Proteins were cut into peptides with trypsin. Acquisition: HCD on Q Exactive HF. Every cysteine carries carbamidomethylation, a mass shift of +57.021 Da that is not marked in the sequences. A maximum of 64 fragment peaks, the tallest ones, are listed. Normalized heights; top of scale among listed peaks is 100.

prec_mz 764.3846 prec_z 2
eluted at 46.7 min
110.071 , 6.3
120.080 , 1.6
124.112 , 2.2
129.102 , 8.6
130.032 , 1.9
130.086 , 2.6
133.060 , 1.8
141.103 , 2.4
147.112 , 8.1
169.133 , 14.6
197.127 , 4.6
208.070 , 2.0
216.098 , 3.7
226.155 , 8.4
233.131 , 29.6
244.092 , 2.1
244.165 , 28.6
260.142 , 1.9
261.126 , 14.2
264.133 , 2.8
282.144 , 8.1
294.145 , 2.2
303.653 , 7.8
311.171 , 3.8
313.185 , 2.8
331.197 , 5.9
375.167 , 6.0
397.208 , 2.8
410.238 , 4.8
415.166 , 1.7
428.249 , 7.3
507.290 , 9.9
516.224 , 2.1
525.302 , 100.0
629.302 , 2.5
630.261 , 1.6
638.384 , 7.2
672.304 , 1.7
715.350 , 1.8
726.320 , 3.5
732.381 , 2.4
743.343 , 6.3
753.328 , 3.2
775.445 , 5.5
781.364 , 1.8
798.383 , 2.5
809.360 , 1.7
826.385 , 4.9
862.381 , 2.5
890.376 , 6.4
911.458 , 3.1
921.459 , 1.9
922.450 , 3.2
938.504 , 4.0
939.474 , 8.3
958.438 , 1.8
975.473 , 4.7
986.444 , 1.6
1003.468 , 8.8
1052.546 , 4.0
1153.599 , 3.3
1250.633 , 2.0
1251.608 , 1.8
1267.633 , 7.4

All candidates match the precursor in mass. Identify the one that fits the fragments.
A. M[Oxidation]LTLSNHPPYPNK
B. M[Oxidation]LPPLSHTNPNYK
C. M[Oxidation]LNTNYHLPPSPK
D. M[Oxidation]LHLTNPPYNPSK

C. Looking at matched b and y ions, we get 3 for A, 3 for B, 16 for C and 4 for D.

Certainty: almost certain, 99%
Identified fragments: 110.071 (immonium H), 129.102 (y1-H2O), 130.086 (y1-NH3), 147.112 (y1), 197.127 (b2-CH4SO), 216.098 (internal-NT), 226.155 (y2-H2O), 233.131 (a2), 244.165 (y2), 261.126 (b2), 264.133 (internal-PPS-H2O), 282.144 (internal-PPS), 311.171 (b3-CH4SO), 313.185 (y3-H2O), 331.197 (y3), 375.167 (b3), 410.238 (y4-H2O), 428.249 (y4), 507.290 (y5-H2O), 525.302 (y5), 638.384 (y6), 732.381 (precursor-CH4SO^2), 753.328 (b6), 775.445 (y7), 826.385 (b7-CH4SO), 862.381 (a7), 890.376 (b7), 938.504 (y8), 975.473 (a8), 986.444 (b8-NH3), 1003.468 (b8), 1052.546 (y9), 1153.599 (y10), 1267.633 (y11)